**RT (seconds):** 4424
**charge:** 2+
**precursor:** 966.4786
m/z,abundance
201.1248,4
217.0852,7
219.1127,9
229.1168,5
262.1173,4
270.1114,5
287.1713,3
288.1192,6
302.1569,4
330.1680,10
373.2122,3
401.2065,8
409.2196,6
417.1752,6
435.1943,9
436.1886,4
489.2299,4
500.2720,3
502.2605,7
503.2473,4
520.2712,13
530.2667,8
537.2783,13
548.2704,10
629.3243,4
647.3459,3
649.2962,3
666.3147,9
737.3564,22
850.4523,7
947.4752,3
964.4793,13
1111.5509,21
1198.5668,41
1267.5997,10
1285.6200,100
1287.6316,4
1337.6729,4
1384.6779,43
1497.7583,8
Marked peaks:
409.2196 → y3 +SFR
537.2783 → y4 +Q
666.3147 → y5 +E
737.3564 → y6 +A
850.4523 → y7 +I
964.4793 → y8 +N
1111.5509 → y9 +F
1198.5668 → y10 +S
1285.6200 → y11 +S
1384.6779 → y12 +V
1497.7583 → y13 +L
219.1127 → b2 +FA
435.1943 → b4 +TD
548.2704 → b5 +L
647.3459 → b6 +V
649.2962 → y5-NH3
947.4752 → y8-NH3
1267.5997 → y11-H2O
417.1752 → b4-H2O
530.2667 → b5-H2O
629.3243 → b6-H2O
201.1248 → internal DL-CO
229.1168 → internal DL
262.1173 → internal FN
288.1192 → internal ATD
330.1680 → internal TDL
Rank 1: FATDLVSSFNIAEQSFR [0.99]
Modified residues: none
Formula: C87H130N22O28
Mass error: +0.1 ppm
Backbone bonds with an ion: 12 of 16
Order not shown by the fragments: F1-A2, T3-D4, S15-R17

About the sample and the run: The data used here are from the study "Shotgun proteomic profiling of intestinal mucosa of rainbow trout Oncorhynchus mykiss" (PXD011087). The sample derives from Oncorhynchus mykiss. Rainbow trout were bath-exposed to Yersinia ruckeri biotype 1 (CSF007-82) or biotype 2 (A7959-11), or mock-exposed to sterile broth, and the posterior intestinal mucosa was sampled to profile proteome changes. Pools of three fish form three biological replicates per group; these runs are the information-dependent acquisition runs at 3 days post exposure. Conditions of this sample: material: posterior intestinal mucosa; treatment: mock exposure (sterile tryptic soya broth); time: 3 days post exposure; extract: FASP tryptic digest. Digestion enzyme: trypsin. Data were collected on TripleTOF 5600.